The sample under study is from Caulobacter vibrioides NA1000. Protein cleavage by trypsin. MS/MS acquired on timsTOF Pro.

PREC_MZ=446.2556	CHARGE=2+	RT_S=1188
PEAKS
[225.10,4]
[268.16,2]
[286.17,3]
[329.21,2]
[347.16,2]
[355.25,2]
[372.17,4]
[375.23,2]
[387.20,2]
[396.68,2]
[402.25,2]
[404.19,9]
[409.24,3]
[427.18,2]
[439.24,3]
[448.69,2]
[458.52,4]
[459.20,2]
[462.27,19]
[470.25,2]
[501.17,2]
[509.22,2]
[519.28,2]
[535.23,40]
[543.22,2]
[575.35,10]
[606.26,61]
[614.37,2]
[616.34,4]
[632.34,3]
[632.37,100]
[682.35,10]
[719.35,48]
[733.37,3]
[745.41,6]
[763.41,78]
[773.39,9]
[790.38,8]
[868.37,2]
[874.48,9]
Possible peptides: {"KMGLSVTR": "99%"}
Modifications: none; Precursor error: -4.6 ppm; Explained intensity: 47%; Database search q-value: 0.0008; Protein match: Protein-L-isoaspartate O-methyltransferase (CCNA_01378, A0A0H3C774); Protein positions: 97-104; Neutral mass: 890.497 Da; Peptide ends: one end was not made by the enzyme; Stretches of unproven order: T7-R8
Identified fragments: 375.23 is y3, 462.27 is y4, 575.35 is y5, 614.37 is y6-18, 616.34 is b6, 632.37 is y6, 745.41 is y7-18, 763.41 is y7